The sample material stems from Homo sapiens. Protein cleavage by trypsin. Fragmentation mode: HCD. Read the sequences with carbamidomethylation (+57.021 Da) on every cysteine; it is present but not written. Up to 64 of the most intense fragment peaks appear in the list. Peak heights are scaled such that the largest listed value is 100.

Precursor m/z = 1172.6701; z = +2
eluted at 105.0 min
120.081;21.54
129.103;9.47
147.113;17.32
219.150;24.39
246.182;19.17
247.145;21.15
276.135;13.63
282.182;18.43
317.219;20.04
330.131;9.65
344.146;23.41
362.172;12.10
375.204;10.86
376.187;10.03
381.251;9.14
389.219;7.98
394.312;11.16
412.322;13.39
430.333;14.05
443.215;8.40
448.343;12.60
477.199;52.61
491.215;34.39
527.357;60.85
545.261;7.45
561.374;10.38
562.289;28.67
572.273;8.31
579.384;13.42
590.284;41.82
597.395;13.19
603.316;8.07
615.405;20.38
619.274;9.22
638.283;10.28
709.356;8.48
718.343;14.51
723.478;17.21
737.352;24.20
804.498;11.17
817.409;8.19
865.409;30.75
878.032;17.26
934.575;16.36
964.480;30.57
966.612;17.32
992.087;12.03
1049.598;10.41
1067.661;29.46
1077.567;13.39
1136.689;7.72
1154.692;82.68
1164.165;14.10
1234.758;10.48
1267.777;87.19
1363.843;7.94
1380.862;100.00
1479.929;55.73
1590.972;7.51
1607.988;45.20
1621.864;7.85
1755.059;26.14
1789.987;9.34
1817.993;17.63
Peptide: FVDDLFQVILSTSRPVPLAVK (prob. 0.99)
PTMs: none
Calculated monoisotopic mass: 2343.3202 Da
Error: +2.3 ppm
Intensity explained: 87%
Backbone bonds with an ion: 16 of 20
Source protein: Plexin-B1 (PLXNB1, O43157)
Residues: 1932-1952
Organism: Homo sapiens
Precursor neutral mass: 2343.326 Da
Annotated peaks: 120.081 = immonium F, 129.103 = y1-H2O, 147.113 = y1, 219.150 = a2, 246.182 = y2, 247.145 = b2, 276.135 = int(FQ), 282.182 = int(PLA), 317.219 = y3, 330.131 = int(VDD), 344.146 = int(DDL), 362.172 = b3, 375.204 = int(FQV), 376.187 = int(DLF), 381.251 = int(VPLA), 389.219 = int(LFQ), 443.215 = int(VDDL), 477.199 = b4, 491.215 = int(DDLF), 527.357 = y5, 562.289 = a5, 572.273 = b5-H2O, 590.284 = b5, 709.356 = a6, 723.478 = y7, 737.352 = b6, 804.498 = y15^2, 865.409 = b7, 878.032 = y16^2, 934.575 = y17^2, 964.480 = b8, 966.612 = y9, 992.087 = y18^2, 1049.598 = y19^2, 1067.661 = y10, 1077.567 = b9, 1136.689 = y11-H2O, 1154.692 = y11, 1164.165 = prec-NH3^2, 1267.777 = y12, 1363.843 = y13-NH3, 1380.862 = y13, 1479.929 = y14, 1590.972 = y15-NH3, 1607.988 = y15, 1621.864 = b14, 1755.059 = y16, 1789.987 = a16, 1817.993 = b16